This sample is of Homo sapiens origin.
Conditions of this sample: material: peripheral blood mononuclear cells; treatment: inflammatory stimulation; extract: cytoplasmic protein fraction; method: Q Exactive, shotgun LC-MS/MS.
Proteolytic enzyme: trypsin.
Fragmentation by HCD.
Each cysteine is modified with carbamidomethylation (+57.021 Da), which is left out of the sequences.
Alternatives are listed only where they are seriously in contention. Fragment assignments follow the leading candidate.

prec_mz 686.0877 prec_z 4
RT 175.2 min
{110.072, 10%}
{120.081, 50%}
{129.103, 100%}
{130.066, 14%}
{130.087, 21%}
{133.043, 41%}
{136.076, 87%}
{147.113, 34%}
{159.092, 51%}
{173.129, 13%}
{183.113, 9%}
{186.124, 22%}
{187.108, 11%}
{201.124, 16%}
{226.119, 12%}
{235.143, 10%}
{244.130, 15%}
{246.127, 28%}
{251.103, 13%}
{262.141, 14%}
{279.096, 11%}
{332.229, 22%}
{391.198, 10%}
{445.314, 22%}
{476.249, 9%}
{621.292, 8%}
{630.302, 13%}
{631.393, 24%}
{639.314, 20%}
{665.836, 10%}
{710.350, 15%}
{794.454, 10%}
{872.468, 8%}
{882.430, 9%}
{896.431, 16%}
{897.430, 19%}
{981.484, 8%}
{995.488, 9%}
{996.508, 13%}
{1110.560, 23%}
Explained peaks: y1-H2O at 129.103; Y immonium at 136.076; W immonium at 159.092; F immonium at 120.081; C(cam) immonium at 133.043; y1 at 147.113; y5 at 631.393; y9 at 1110.560; y4 at 445.314; y3 at 332.229; GK internal at 186.124; y1-NH3 at 130.087; b5 at 639.314; IS internal at 201.124; b2 at 244.130; IS-CO internal at 173.129; DY-CO internal at 251.103; b10(2+) at 630.302; b2-H2O at 226.119; DY internal at 279.096; y6 at 794.454; FKD internal at 391.198; b7 at 882.430; IS-H2O internal at 183.113
Candidate: KDTFFKDVDYVCISDNYWLGKK (prob. 0.90)
Mods: only the fixed ones
Elemental formula: C127H185N29O37S
Monoisotopic mass: 2740.3207 Da
Precursor error: +0.4 ppm
Neutral mass: 2740.322 Da
Residues whose order the peaks leave open: K1-D2, T3-F5, K6-D7, V8-Y10, V11-I13, S14-N16, G20-K21